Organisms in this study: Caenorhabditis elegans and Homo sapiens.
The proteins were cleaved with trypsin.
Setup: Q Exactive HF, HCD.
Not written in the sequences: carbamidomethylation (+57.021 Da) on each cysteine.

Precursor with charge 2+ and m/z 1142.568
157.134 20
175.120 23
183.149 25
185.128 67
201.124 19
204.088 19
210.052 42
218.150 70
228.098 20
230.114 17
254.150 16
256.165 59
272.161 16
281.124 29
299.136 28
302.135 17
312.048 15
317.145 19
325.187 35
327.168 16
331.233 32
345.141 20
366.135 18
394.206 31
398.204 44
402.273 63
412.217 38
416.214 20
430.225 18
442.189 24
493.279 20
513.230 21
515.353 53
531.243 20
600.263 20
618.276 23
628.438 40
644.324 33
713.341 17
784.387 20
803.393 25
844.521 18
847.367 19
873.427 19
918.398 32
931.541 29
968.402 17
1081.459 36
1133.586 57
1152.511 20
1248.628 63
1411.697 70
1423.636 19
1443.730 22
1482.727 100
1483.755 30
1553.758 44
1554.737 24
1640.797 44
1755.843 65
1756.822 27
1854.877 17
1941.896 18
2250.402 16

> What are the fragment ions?
y2 +AK = 218.150, y3 +I = 331.233, y4 +A = 402.273, y5 +L = 515.353, y6 +I = 628.438, y8 +SE = 844.521, y9 +S = 931.541, y11 +SD = 1133.586, y12 +D = 1248.628, y13 +Y = 1411.697, y14 +A = 1482.727, y15 +A = 1553.758, y16 +S = 1640.797, y17 +D = 1755.843, y18 +V = 1854.877, y19 +S = 1941.896, b2 +IA = 185.128, b3 +A = 256.165, b5 +SS = 430.225, b7 +VD = 644.324, b10 +SAA = 873.427, y2-NH3 = 201.124, b4-H2O = 325.187, b5-H2O = 412.217, b8-H2O = 713.341, b9-H2O = 784.387, a2 = 157.134, AAS internal = 230.114, SVD internal = 302.135, AASS internal = 317.145, DSAA internal = 345.141

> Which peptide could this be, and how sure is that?
#1 IAASSVDSAAYDSDSSEILAIAK [very strong, 99%]